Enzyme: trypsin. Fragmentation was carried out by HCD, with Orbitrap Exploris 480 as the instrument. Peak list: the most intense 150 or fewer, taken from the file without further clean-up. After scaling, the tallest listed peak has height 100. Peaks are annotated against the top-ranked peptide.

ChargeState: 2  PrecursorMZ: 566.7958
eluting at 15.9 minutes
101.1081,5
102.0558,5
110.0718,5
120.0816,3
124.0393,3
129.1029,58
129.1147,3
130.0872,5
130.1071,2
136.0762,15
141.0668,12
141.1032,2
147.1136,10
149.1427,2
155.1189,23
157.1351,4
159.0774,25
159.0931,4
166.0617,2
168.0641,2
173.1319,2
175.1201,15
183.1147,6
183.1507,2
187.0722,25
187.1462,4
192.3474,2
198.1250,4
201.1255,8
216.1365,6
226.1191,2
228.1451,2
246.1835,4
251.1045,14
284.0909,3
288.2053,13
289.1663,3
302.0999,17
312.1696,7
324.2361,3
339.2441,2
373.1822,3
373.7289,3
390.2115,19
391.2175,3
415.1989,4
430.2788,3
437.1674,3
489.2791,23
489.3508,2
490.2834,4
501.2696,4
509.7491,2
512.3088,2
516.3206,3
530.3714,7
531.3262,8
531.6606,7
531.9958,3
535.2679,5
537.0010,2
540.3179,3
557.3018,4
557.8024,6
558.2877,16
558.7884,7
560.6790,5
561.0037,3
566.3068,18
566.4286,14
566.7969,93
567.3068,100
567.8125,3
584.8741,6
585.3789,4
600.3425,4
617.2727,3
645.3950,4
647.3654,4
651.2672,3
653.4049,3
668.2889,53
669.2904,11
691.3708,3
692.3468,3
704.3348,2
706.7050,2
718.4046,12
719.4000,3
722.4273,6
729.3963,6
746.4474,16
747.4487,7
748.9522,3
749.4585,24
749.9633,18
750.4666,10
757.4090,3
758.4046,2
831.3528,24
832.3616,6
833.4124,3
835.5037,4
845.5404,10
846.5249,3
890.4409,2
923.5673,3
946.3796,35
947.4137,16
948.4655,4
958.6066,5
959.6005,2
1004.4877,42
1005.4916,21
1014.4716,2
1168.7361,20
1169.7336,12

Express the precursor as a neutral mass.
Take the m/z, subtract 1.00728, multiply what remains by 2, and you get 1131.577 Da.

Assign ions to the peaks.
101.1081 -> a1; 102.0558 -> Imm-E; 129.1147 -> Imm-R; 175.1201 -> y1; 226.1191 -> b3-NH3; 288.2053 -> y2; 415.1989 -> b5; 516.3206 -> y4; 557.8024 -> parent-H2O(2+); 558.2877 -> parent-NH3(2+); 558.7884 -> parent-NH3(2+) 13C; 566.7969 -> parent(2+); 617.2727 -> b7; 647.3654 -> y5; 718.4046 -> y6; 833.4124 -> y7; 890.4409 -> y8; 1004.4877 -> y10; 1005.4916 -> y10 13C

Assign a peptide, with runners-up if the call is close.
KGGGDAMVELR
Conf.: almost certain

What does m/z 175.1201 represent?
Peak m/z 175.1201 -> y1: the last residue (R), charge 1+.

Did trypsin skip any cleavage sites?
1, C-terminal to K1.